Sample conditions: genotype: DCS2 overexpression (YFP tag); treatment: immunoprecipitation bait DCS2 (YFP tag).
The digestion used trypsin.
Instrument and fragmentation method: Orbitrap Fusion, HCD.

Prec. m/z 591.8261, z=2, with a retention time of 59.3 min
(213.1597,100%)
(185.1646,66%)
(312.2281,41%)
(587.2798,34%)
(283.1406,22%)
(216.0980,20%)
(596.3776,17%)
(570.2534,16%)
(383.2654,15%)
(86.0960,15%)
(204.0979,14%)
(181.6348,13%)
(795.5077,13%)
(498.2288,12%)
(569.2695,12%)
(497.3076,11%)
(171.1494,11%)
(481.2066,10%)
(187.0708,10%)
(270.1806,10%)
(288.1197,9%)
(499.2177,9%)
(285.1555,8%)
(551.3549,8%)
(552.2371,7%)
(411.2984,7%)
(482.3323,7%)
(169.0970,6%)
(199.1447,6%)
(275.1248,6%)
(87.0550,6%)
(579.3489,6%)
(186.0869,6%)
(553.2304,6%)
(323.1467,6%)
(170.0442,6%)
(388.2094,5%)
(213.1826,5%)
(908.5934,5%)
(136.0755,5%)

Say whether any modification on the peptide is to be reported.
No, nothing to report.

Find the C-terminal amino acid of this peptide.
It is alanine (A).

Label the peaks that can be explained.
y2 204.0979
y6 587.2798
b2 213.1597
b3 312.2281
b4 411.2984
b5 482.3323
b6 596.3776
y2-H2O 186.0869
y2-NH3 187.0708
y3-NH3 288.1197
y6-H2O 569.2695
y6-NH3 570.2534
b6-NH3 579.3489
a2 185.1646
PA internal 169.0970
VV-CO internal 171.1494
VV internal 199.1447
NT internal 216.0980
VVA internal 270.1806
ANP internal 283.1406
VAN internal 285.1555
LVVA internal 383.2654
PANTN internal 498.2288
imm. L/I 86.0960
imm. N 87.0550

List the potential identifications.
VLVVANPANTNA
Conf.: very strong

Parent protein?
Malate dehydrogenase 1, cytoplasmic (MDH1, P93819), residues 127 to 138; number of other genes with the same peptide: 12.